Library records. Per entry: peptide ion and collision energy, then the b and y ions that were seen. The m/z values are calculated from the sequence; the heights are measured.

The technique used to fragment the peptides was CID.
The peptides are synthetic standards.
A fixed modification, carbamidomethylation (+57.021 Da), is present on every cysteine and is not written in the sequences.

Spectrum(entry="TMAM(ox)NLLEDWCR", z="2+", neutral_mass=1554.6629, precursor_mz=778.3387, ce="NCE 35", mass=[233.095, 304.133, 335.150, 451.168, 496.237, 521.229, 565.211, 626.776, 636.256, 662.295, 678.295, 727.815, 765.298, 791.379, 878.383, 920.422, 991.467, 1035.448, 1105.510, 1221.528, 1252.545, 1323.582, 1381.558], I=[2, 5, 15, 7, 1, 32, 5, 7, 66, 61, 24, 7, 76, 7, 100, 16, 19, 15, 31, 9, 10, 17, 8], ann=["b2", "b3", "y2", "b4", "y7 2+", "y3", "b5", "y9 2+", "y4", "y10 2+", "b6", "y11 2+", "y5", "b7", "y6", "b8", "y7", "b9", "y8", "b10", "y9", "y10", "b11"])

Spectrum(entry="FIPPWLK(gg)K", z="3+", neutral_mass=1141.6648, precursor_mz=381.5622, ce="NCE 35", mass=[261.160, 389.251, 441.763, 502.335], I=[22, 2, 100, 2], ann=["b2", "y2", "y6 2+", "y3"])

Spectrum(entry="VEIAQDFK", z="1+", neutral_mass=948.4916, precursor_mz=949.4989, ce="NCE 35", mass=[294.181, 342.202, 409.208, 413.239, 537.267, 541.298, 608.304, 656.325, 721.388, 803.393, 850.430], I=[15, 13, 22, 8, 24, 8, 56, 39, 100, 21, 10], ann=["y2", "b3", "y3", "b4", "y4", "b5", "y5", "b6", "y6", "b7", "y7"])

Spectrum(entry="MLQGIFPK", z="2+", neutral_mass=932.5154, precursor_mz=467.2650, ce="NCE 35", mass=[147.113, 244.166, 245.132, 345.203, 373.190, 391.234, 401.745, 430.212, 504.318, 543.296, 561.340, 689.398, 690.364, 787.417, 802.482], I=[3, 28, 37, 18, 21, 41, 8, 6, 5, 25, 56, 100, 62, 5, 15], ann=["y1", "y2", "b2", "y6 2+", "b3", "y3", "y7 2+", "b4", "y4", "b5", "y5", "y6", "b6", "b7", "y7"])

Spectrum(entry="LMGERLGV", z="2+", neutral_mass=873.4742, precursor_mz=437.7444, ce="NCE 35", mass=[175.108, 245.132, 302.153, 379.205, 381.202, 444.293, 573.336, 587.297, 630.357, 700.381, 757.403, 761.397], I=[2, 21, 1, 3, 4, 2, 2, 2, 100, 2, 2, 7], ann=["y2", "b2", "b3", "b7 2+", "y7 2+", "y4", "y5", "b5", "y6", "b6", "b7", "y7"])

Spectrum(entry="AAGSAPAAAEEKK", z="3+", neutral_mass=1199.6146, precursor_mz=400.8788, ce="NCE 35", mass=[143.081, 422.232, 457.751, 501.267, 529.777, 565.296], I=[4, 2, 3, 3, 100, 6], ann=["b2", "y8 2+", "y9 2+", "y10 2+", "y11 2+", "y12 2+"])

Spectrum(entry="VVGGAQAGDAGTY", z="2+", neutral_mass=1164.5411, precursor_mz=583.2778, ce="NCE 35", mass=[182.081, 199.144, 283.129, 313.187, 340.150, 384.224, 411.187, 512.283, 526.214, 640.341, 654.273, 755.368, 782.332, 826.405, 853.369, 883.427, 910.390, 967.412, 984.474], I=[22, 4, 10, 4, 10, 19, 22, 53, 18, 10, 53, 31, 10, 29, 4, 16, 4, 15, 100], ann=["y1", "b2", "y2", "b4", "y3", "b5", "y4", "b6", "y5", "b8", "y7", "b9", "y8", "b10", "y9", "b11", "y10", "y11", "b12"])

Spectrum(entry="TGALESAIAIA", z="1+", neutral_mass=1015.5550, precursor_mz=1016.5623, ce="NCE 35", mass=[472.240, 630.309, 743.393, 814.430, 927.515], I=[1, 4, 17, 51, 100], ann=["b5", "b7", "b8", "b9", "b10"])

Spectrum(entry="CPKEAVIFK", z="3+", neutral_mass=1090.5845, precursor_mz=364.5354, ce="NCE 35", mass=[147.113, 204.136, 253.670, 258.091, 289.189, 294.181, 343.171, 386.186, 399.713, 407.265, 417.758, 466.284, 473.247, 506.334, 515.228, 577.371, 586.265, 685.334, 798.418], I=[12, 15, 10, 4, 3, 46, 30, 6, 5, 100, 1, 9, 4, 15, 4, 7, 18, 14, 2], ann=["y1", "y3 2+", "y4 2+", "b2", "y5 2+", "y2", "b6 2+", "b3", "b7 2+", "y3", "y7 2+", "y8 2+", "b8 2+", "y4", "b4", "y5", "b5", "b6", "b7"])

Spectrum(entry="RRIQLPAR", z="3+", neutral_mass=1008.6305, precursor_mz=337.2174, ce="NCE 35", mass=[157.108, 172.108, 175.119, 213.650, 228.650, 246.156, 277.680, 292.679, 313.210, 343.209, 382.748, 418.267, 426.294, 427.272, 456.293, 584.352, 697.436], I=[15, 22, 63, 8, 3, 12, 19, 8, 54, 90, 20, 100, 37, 68, 32, 5, 3], ann=["b2 2+", "y3 2+", "y1", "b3 2+", "y4 2+", "y2", "b4 2+", "y5 2+", "b2", "y3", "b6 2+", "b7 2+", "b3", "y7 2+", "y4", "y5", "y6"])

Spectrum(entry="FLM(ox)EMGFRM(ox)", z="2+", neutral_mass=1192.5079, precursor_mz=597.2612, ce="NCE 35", mass=[261.160, 322.154, 329.146, 408.195, 467.185, 469.223, 514.738, 523.727, 526.244, 537.238, 657.285, 668.278, 725.300, 786.327, 872.368, 933.363, 1028.469], I=[16, 20, 1, 30, 86, 24, 9, 16, 100, 21, 42, 30, 11, 64, 13, 63, 35], ann=["b2", "y2", "y5 2+", "b3", "y7 2+", "y3", "b8 2+", "y8 2+", "y4", "b4", "y5", "b5", "b6", "y6", "b7", "y7", "b8"])

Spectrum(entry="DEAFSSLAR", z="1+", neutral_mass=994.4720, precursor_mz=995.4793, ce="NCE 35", mass=[316.114, 446.272, 463.182, 533.304, 680.373, 751.410, 880.452], I=[2, 2, 2, 2, 2, 49, 100], ann=["b3", "y4", "b4", "y5", "y6", "y7", "y8"])

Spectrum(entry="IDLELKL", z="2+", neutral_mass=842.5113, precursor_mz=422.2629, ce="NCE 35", mass=[132.102, 229.118, 260.197, 308.207, 342.202, 356.716, 373.281, 471.245, 502.324, 584.329, 615.408, 712.424, 730.435], I=[8, 48, 9, 4, 9, 8, 30, 16, 27, 21, 100, 24, 37], ann=["y1", "b2", "y2", "y5 2+", "b3", "b6 2+", "y3", "b4", "y4", "b5", "y5", "b6", "y6"])

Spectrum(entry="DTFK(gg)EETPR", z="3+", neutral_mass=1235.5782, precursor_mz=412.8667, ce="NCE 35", mass=[136.589, 175.119, 187.113, 217.082, 251.635, 272.172, 303.648, 316.156, 364.150, 368.169, 373.219, 432.690, 437.225, 483.214, 502.262, 510.759, 531.741, 561.283, 606.288, 631.305, 735.331], I=[2, 4, 2, 32, 2, 20, 13, 8, 5, 10, 32, 12, 25, 10, 73, 100, 3, 13, 8, 9, 2], ann=["y2 2+", "y1", "y3 2+", "b2", "y4 2+", "y2", "b4 2+", "y5 2+", "b3", "b5 2+", "y3", "b6 2+", "y6 2+", "b7 2+", "y4", "y7 2+", "b8 2+", "y8 2+", "b4", "y5", "b5"])